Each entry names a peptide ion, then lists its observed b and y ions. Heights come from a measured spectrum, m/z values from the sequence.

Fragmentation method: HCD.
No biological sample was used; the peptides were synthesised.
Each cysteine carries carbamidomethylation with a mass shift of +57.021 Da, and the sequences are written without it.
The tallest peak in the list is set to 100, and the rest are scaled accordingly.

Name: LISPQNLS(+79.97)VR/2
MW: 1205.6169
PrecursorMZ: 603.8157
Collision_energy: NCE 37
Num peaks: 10
175.119 51 y1
227.175 100 b2
274.187 57 y2
314.207 24 b3
441.186 12 y3
447.216 20 y7²⁺
490.732 5 y8²⁺
668.313 12 y5
893.424 23 y7
980.456 19 y8

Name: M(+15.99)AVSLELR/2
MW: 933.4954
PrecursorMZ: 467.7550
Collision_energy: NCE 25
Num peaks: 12
175.119 4 y1
219.080 40 b2
288.203 16 y2
318.148 46 b3
358.719 2 y6²⁺
405.180 3 b4
417.246 13 y3
530.330 13 y4
617.362 100 y5
647.307 1 b6
716.430 59 y6
787.467 13 y7

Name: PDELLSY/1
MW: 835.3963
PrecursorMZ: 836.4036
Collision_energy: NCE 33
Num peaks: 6
213.087 31 b2
269.113 3 y2
342.130 100 b3
455.214 84 b4
568.298 11 b5
655.330 5 b6

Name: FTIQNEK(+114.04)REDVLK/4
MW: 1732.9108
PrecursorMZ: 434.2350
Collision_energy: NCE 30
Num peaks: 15
147.113 53 y1
249.123 23 b2
260.197 21 y2
359.265 18 y3
380.222 7 y6²⁺
415.558 7 y9³⁺
474.292 6 y4
495.939 10 y11³⁺
501.291 25 y7²⁺
565.812 22 y8²⁺
566.299 23 b8²⁺
603.335 6 y5
622.833 61 y9²⁺
686.863 100 y10²⁺
743.405 11 y11²⁺

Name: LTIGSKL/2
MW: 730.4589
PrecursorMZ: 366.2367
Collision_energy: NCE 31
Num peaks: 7
215.139 49 b2
260.197 36 y2
347.229 19 y3
404.250 100 y4
517.334 70 y5
600.372 20 b6
618.382 59 y6

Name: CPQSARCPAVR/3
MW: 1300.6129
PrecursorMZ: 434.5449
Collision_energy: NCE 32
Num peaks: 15
175.119 19 y1
221.642 3 y4²⁺
258.091 4 b2
274.187 2 y2
301.658 1 y5²⁺
345.224 3 y3
379.708 5 y6²⁺
386.149 4 b3
415.227 16 y7²⁺
442.277 20 y4
458.743 74 y8²⁺
522.772 93 y9²⁺
571.298 100 y10²⁺
602.308 8 y5
700.320 1 b6

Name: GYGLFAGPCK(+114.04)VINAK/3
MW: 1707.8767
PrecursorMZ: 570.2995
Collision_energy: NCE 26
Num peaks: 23
147.113 4 y1
218.150 3 y2
221.092 19 b2
278.114 20 b3
332.193 7 y3
391.198 4 b4
393.745 1 y6²⁺
445.277 7 y4
522.287 21 y8²⁺
538.266 1 b5
544.345 6 y5
550.798 37 y9²⁺
586.316 36 y10²⁺
609.303 1 b6
659.850 62 y11²⁺
666.325 1 b7
716.392 15 y12²⁺
744.903 100 y13²⁺
786.483 2 y6
946.514 1 y7
1043.567 12 y8
1100.588 19 y9
1171.625 5 y10

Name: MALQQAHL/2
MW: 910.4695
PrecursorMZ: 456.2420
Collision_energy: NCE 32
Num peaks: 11
132.102 15 y1
203.085 57 b2
269.161 100 y2
298.661 5 y5²⁺
316.169 10 b3
340.198 28 y3
355.203 8 y6²⁺
468.257 19 y4
596.315 29 y5
709.399 48 y6
780.436 44 y7

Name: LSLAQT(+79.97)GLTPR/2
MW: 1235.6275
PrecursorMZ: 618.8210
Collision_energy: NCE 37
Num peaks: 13
175.119 31 y1
201.123 64 b2
272.172 84 y2
314.207 13 b3
373.219 58 y3
385.245 7 b4
486.303 13 y4
513.303 4 b5
543.325 100 y5
724.339 6 y6
923.435 24 y8
1036.519 7 y9
1123.551 7 y10

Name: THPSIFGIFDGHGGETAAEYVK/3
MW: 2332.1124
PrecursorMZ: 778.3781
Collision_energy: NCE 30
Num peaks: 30
147.113 8 y1
239.114 100 b2
246.181 5 y2
409.245 6 y3
538.287 3 y4
581.280 3 y11²⁺
609.324 3 y5
609.791 5 y12²⁺
667.305 2 y13²⁺
680.361 2 y6
683.351 2 b6
740.839 4 y14²⁺
781.409 3 y7
797.381 3 y15²⁺
825.892 6 y16²⁺
898.424 3 b18²⁺
899.426 13 y17²⁺
955.968 4 y18²⁺
962.945 5 b19²⁺
967.473 4 y9
999.484 5 y19²⁺
1024.495 13 y10
1048.010 72 y20²⁺
1115.552 2 b10
1161.553 3 y11
1172.573 1 b11
1218.575 8 y12
1333.602 3 y13
1480.670 6 y14
1650.776 2 y16

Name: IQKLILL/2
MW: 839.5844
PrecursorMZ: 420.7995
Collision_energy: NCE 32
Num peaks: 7
132.102 100 y1
245.186 60 y2
370.245 77 b3
483.329 93 b4
596.413 69 b5
599.449 35 y5
727.508 30 y6

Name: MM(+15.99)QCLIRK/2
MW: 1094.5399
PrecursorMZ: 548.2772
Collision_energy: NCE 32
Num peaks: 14
147.113 22 y1
279.083 30 b2
303.214 28 y2
407.142 7 b3
409.239 9 y6²⁺
416.298 16 y3
475.224 7 b7²⁺
482.757 38 y7²⁺
529.382 18 y4
567.172 3 b4
689.413 49 y5
817.471 100 y6
949.442 3 b7
964.507 9 y7